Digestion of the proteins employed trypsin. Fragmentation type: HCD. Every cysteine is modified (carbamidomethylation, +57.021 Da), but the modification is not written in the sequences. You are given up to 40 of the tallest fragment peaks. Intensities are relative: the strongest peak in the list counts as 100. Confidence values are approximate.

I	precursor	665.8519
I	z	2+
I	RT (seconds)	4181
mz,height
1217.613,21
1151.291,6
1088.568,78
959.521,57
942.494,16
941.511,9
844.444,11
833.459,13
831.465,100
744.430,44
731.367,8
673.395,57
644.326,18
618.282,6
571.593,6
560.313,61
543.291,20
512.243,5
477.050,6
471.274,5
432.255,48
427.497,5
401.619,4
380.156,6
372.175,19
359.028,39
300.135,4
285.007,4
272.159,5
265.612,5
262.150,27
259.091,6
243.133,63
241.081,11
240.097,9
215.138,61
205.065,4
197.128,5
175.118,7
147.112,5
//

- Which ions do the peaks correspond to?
  175.118 → y1+ +R
262.150 → y2+ +S
432.255 → y4+ +GI
560.313 → y5+ +Q
673.395 → y6+ +I
744.430 → y7+ +A
831.465 → y8+ +S
959.521 → y9+ +Q
1088.568 → y10+ +E
1217.613 → y11+ +E
243.133 → b2+ +IE
372.175 → b3+ +E
543.291 → y5-NH3+
941.511 → y9-H2O+
942.494 → y9-NH3+
215.138 → a2+
241.081 → internal EE-H2O
259.091 → internal EE
272.159 → internal SAI

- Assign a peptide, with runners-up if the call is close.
  IEEQSAIQGISR
Estimated confidence: firm

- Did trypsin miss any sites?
  None.